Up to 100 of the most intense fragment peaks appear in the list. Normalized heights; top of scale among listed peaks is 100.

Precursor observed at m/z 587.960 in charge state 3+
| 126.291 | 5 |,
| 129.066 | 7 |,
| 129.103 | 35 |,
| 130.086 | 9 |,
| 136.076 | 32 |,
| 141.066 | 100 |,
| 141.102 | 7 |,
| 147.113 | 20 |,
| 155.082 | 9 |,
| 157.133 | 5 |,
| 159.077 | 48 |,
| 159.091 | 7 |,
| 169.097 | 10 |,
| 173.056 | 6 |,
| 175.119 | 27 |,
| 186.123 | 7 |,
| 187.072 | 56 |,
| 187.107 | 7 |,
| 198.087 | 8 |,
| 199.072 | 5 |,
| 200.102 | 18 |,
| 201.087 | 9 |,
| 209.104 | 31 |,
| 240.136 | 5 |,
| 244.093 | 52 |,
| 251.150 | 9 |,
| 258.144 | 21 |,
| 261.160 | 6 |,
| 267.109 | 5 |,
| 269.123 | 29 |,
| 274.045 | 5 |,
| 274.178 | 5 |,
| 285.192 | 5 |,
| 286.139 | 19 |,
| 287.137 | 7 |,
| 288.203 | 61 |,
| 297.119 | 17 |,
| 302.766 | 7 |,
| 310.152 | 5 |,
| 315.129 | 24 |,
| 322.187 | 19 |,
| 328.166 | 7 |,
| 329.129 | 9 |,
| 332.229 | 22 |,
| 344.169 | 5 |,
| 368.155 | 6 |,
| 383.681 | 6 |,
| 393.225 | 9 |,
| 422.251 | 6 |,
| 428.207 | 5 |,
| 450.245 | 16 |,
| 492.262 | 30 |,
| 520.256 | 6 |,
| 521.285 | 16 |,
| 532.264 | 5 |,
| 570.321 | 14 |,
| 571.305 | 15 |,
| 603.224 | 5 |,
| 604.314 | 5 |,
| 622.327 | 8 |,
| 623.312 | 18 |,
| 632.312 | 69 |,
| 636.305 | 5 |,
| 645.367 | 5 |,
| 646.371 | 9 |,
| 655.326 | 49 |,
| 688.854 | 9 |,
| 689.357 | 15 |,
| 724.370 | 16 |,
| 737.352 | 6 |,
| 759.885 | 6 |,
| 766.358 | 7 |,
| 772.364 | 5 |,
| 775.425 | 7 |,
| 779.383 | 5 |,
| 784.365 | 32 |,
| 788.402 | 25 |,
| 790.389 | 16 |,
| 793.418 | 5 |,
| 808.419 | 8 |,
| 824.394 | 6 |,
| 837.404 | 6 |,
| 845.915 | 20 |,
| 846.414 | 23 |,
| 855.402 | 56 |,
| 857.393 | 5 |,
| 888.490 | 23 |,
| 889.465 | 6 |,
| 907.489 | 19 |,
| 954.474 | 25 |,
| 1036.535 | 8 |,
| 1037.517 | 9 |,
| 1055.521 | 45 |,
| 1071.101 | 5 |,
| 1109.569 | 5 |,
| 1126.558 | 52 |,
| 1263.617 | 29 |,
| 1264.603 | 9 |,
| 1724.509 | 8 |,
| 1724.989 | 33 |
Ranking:
#1 ADGAAIHATVAEYC[Carbamidomethyl]K[Carbamidomethyl]K: highly likely
Share of listed intensity explained: 60% | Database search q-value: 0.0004 | Measured neutral mass: 1760.858 Da | Residues whose order the peaks leave open: none
Explained peaks:
147.113	y1
332.229	y2
492.262	y3
655.326	y4
328.166	y4++
784.365	y5
855.402	y6
428.207	y6++
954.474	y7
1055.521	y8
1126.558	y9
1263.617	y10
632.312	y10++
688.854	y11++
724.370	y12++
759.885	y13++
788.402	y14++
845.915	y15++
187.072	b2
244.093	b3
315.129	b4
636.305	b7
129.103	y1-H2O
130.086	y1-NH3
766.358	y5-H2O
383.681	y5-H2O++
1037.517	y8-H2O
623.312	y10-H2O++
297.119	b4-H2O
368.155	b5-H2O
790.389	b9-H2O
159.077	a2
287.137	a4
129.066	int. GA
173.056	int. DG
200.102	int. GAA
201.087	int. AE
209.104	int. HA
251.150	int. IH
310.152	int. HAT
322.187	int. AIH
393.225	int. AAIH
136.076	imm Y
846.414	y15++ isotope

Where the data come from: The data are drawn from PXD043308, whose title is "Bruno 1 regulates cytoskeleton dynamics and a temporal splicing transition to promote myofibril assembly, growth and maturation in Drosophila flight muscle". This sample is of Drosophila melanogaster origin. Sample conditions: material: flight muscle. Proteins were subjected to digestion with trypsin. Mass spectrometer Q Exactive HF, fragmentation HCD.